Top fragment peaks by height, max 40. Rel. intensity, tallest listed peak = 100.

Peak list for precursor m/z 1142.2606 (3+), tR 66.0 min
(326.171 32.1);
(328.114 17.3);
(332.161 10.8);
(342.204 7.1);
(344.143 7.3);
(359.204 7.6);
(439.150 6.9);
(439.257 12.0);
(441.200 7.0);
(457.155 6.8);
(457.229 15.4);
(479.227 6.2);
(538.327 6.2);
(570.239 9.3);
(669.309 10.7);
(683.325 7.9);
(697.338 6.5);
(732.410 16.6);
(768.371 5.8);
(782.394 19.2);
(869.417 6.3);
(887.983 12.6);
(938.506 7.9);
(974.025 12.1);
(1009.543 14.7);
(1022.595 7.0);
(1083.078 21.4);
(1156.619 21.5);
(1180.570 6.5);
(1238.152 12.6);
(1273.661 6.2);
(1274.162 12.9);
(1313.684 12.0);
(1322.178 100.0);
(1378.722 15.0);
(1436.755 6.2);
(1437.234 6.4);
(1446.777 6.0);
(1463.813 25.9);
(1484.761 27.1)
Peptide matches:
1. LVEDPDLPAYFFAATPVDQLAELHLGSRPSR | 99%
Monoisotopic mass: 3423.7463 Da; Backbone bonds with an ion: 15 of 30; Observed mass: 3423.760 Da
Peak identities: 1322.178 [y24(2+)] | 326.171 [int(PDL)] | 1484.761 [y27(2+)] | 1463.813 [y13] | 1156.619 [y21(2+)] | 1083.078 [y20(2+)] | 782.394 [b7] | 328.114 [int(DPD)] | 732.410 [y13(2+)] | 457.229 [b4] | 1378.722 [y25(2+)] | 1009.543 [y19(2+)] | 1274.162 [y23(2+) M+1] | 887.983 [y16(2+)] | 1238.152 [y22(2+)] | 974.025 [y18(2+)] | 1313.684 [y24-NH3(2+)] | 332.161 [int(PAY)] | 669.309 [b6] | 938.506 [y17(2+)] | 359.204 [y3] | 344.143 [int(VED)] | 342.204 [b3] | 441.200 [int(VEDP)] | 1022.595 [y9] | 457.155 [int(EDPD)] | 697.338 [int(PAYFFA)] | 479.227 [int(PAYF)] | 1273.661 [y23(2+)] | 1446.777 [y13-NH3]

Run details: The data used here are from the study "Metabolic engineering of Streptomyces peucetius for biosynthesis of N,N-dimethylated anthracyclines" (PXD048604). Sample species: Streptomyces peucetius subsp. caesius. Enzymatic digestion was performed using trypsin. Acquired on Q Exactive HF with HCD.